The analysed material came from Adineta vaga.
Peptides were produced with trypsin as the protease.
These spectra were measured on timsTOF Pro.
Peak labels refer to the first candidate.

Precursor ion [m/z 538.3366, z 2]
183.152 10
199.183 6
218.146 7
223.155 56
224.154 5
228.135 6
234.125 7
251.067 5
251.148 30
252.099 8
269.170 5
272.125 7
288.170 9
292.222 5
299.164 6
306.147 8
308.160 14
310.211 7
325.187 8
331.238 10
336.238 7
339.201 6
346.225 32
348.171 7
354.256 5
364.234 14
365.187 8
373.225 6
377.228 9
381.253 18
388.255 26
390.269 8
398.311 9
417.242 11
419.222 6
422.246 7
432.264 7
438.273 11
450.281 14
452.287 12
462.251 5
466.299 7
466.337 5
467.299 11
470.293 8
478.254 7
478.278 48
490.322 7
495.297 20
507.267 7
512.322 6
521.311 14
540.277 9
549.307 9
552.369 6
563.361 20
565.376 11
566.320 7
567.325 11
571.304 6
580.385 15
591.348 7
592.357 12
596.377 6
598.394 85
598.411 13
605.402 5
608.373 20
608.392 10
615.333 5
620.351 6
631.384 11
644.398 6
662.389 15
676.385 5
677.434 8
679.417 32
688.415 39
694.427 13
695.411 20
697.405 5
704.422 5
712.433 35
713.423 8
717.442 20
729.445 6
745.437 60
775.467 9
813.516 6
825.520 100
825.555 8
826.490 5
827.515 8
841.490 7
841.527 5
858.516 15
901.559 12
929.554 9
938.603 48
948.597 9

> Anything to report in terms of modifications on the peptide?
Negative.

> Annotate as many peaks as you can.
218.146 is y2 +AK, 331.238 is y3 +L, 388.255 is y4 +G, 598.394 is y6 +PL, 712.433 is y7 +N, 825.520 is y8 +L, 938.603 is y9 +I, 251.148 is b2 +HI, 364.234 is b3 +L, 478.278 is b4 +N, 288.170 is b5^2 +P, 688.415 is b6 +L, 745.437 is b7 +G, 373.225 is b7^2, 858.516 is b8 +L, 929.554 is b9 +A, 695.411 is y7-NH3, 346.225 is b3-H2O, 841.490 is b8-NH3, 223.155 is a2, 336.238 is a3, 450.281 is a4, 717.442 is a7, 901.559 is a9, 228.135 is internal LN, 325.187 is internal LNP, 438.273 is internal ILNP, 452.287 is internal PLGLA

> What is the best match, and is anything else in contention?
1) HILNPLGLAK (99%)

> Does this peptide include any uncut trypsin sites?
No site was missed.

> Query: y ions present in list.
y2, y3, y4, y6, y7, y8 and y9.

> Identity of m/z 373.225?
m/z 373.225, ion b7^2, the first 7 residues (HILNPLG), charge 2+.

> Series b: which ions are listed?
b2, b3, b4, b5, b6, b7, b8 and b9.